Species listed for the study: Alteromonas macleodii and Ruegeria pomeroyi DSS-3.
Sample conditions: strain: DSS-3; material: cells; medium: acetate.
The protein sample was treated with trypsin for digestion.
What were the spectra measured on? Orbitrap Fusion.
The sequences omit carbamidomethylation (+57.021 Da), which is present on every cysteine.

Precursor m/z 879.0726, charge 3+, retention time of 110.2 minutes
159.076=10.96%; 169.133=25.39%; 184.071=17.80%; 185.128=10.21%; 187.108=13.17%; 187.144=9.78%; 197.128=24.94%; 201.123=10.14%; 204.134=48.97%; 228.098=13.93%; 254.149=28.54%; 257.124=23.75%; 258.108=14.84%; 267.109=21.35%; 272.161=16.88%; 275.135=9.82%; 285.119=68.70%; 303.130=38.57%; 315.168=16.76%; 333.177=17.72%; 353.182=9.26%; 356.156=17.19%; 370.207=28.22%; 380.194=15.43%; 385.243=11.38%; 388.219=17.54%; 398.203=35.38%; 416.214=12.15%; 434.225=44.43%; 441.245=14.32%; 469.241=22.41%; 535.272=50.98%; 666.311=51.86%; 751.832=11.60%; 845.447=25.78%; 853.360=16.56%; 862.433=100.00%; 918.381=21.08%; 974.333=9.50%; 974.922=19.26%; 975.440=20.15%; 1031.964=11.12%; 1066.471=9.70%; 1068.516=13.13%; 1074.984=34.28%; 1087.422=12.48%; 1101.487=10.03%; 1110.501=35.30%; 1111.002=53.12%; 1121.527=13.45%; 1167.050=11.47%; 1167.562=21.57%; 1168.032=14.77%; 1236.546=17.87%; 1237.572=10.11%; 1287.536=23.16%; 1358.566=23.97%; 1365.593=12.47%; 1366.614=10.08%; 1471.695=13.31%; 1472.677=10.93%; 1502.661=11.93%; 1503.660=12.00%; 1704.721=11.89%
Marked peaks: 204.134 y2, 333.177 y3, 434.225 y4, 535.272 y5, 666.311 y6, 862.433 y8, 1121.527 y10, 1236.546 y11, 1365.593 y12, 1502.661 y13, 751.832 y13^2, 1704.721 y15, 918.381 y16^2, 974.922 y17^2, 1074.984 y19^2, 1110.501 y20^2, 1167.050 y21^2, 303.130 b4, 416.214 b5, 1101.487 b21^2, 187.108 y2-NH3, 315.168 y3-H2O, 1066.471 y19-NH3^2, 1237.572 y23-NH3^2, 184.071 b3-H2O, 285.119 b4-H2O, 398.203 b5-H2O, 469.241 b6-H2O, 275.135 a4, 388.219 a5, 159.076 GT internal, 169.133 PV-CO internal, 185.128 IA internal, 197.128 PV internal, 201.123 SL internal, 254.149 GTI-H2O internal, 267.109 HE internal, 272.161 GTI internal, 385.243 IASL internal, 1111.002 y20^2+i, 1167.562 y21^2+i, 1503.660 y13+i
ID: GSGTIASLLMSDHEDMQPVMTTEGK
Confidence: almost certain
Other candidates: none found
Modifications: none
Calculated mass: 2634.1975 Da
Share of listed intensity explained: 75%
Bond coverage: 16 of 24
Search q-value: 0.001
From protein: C4-dicarboxylate transport transcriptional regulatory protein DctD (dctD-1, Q5LS76)
Protein positions: 366-390
Taxon: Ruegeria pomeroyi
Order not shown by the fragments: G1-T4, S7-L8, S11-D12, M16-Q17, P18-V19, G24-K25